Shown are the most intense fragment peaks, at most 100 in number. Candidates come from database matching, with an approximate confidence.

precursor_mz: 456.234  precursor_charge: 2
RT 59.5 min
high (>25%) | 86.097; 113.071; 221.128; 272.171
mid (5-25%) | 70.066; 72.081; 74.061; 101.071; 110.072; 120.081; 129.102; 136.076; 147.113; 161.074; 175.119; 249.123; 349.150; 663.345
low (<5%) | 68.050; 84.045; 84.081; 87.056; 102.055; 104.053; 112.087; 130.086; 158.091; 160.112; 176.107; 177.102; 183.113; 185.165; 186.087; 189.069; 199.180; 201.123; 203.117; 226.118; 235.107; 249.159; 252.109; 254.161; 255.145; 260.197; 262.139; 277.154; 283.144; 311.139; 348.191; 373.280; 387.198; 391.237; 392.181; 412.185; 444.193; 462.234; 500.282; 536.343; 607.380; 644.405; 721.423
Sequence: TFYIDPR
Certainty: 0.99
Molecular formula: C43H62N10O12
Protein match: Glycine cleavage system P protein (gldc, A0A8C4I757)
Location: 229-235
Assignments: 272.17 = y2 | 221.13 = a2 | 86.10 = Imm-L/I | 136.08 = Imm-Y | 120.08 = Imm-F | 249.12 = b2 | 175.12 = y1 | 70.07 = Imm-P | 663.35 = y5 | 74.06 = a1 | 249.16 = internal YI-CO | 255.15 = y2-NH3 | 277.15 = internal YI | 392.18 = internal YID | 283.14 = internal FY-CO | 158.09 = y1-NH3 | 254.16 = y2-H2O | 500.28 = y4 | 412.19 = b3 | 112.09 = Imm-R-NH3 | 311.14 = internal FY | 387.20 = y3
Likely also present: GMNAYLLK/2 at m/z 455.25, with 147.11 = y1 | 189.07 = b2 | 260.20 = y2 | 373.28 = y3 | 536.34 = y4 | 607.38 = y5 | 721.42 = y6

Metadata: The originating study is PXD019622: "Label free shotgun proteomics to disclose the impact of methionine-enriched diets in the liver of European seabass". Sample organism: Dicentrarchus labrax. Sample conditions: material: liver; time: 85 days of feeding. Proteolytic enzyme: trypsin. The instrument was Q Exactive.